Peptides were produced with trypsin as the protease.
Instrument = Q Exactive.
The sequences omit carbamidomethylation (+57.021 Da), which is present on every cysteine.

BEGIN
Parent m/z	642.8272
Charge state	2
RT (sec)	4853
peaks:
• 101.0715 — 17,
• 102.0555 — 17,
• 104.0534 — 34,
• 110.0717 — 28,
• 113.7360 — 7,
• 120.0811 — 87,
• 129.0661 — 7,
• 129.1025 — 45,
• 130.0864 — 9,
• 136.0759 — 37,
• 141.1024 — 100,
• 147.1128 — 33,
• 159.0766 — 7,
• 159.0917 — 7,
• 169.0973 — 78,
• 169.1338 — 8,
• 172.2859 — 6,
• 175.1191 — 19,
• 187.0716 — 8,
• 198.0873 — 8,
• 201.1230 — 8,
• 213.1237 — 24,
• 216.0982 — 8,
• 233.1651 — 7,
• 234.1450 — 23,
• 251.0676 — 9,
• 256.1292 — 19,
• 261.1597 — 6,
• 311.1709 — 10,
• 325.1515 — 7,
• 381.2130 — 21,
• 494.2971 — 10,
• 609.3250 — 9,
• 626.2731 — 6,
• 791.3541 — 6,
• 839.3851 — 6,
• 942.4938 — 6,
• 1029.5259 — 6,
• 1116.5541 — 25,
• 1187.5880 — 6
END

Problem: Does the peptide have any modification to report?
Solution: No, nothing to report.

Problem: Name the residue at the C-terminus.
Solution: K (lysine).

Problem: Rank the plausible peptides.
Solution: PASSSFVDLFSK - very high, 99%

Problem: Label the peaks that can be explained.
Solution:
120.0811 Imm-F
129.1025 y1-H2O
130.0864 y1-NH3
141.1024 a2
147.1128 y1
159.0766 int. AS
169.0973 b2
233.1651 int. LF-CO
234.1450 y2
256.1292 b3
261.1597 int. LF
325.1515 b4-H2O
381.2130 y3
494.2971 y4
609.3250 y5
791.3541 b8
942.4938 y8
1029.5259 y9
1116.5541 y10
1187.5880 y11

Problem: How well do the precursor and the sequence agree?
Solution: Expected m/z 642.8272; deviation +0.1 ppm.

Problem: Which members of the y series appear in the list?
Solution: y1, y2, y3, y4, y5, y8, y9, y10 and y11.